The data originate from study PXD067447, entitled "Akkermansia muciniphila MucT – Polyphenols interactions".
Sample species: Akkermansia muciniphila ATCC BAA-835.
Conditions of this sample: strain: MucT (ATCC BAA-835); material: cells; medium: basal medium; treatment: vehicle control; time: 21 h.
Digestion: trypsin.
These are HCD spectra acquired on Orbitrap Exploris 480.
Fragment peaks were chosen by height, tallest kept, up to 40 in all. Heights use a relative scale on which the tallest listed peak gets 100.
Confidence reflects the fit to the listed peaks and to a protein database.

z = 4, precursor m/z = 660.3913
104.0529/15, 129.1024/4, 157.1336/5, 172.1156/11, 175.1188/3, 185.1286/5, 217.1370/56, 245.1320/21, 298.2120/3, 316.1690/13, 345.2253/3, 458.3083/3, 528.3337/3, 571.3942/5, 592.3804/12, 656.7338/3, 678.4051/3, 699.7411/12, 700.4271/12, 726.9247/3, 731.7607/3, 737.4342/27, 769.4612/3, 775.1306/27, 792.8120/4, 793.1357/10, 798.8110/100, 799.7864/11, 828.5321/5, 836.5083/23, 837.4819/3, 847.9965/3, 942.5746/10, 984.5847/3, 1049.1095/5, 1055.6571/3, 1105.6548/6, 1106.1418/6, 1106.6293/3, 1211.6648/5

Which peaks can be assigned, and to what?
798.8110 = y21 3+ | 217.1370 = a2 | 737.4342 = y19 3+ | 775.1306 = y20 3+ | 836.5083 = y22 3+ | 245.1320 = b2 | 104.0529 = M immonium | 316.1690 = b3 | 699.7411 = y18 3+ | 592.3804 = y10 2+ | 942.5746 = y8 | 1105.6548 = y19 2+ | 157.1336 = internal LA-CO | 185.1286 = internal LA | 571.3942 = y5 | 828.5321 = y7 | 1049.1095 = y18 2+ | 1055.6571 = y9 | 528.3337 = y9 2+ | 984.5847 = y17 2+ | 458.3083 = y4 | 298.2120 = internal LAL | 678.4051 = y12 2+ | 345.2253 = y3 | 175.1188 = y1

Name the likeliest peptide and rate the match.
MLALLETERILGDKLNKELIGLR
Match probability: 99%
Other contenders: nothing close

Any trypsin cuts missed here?
Count: 3. Location: after R9, K14 and K17.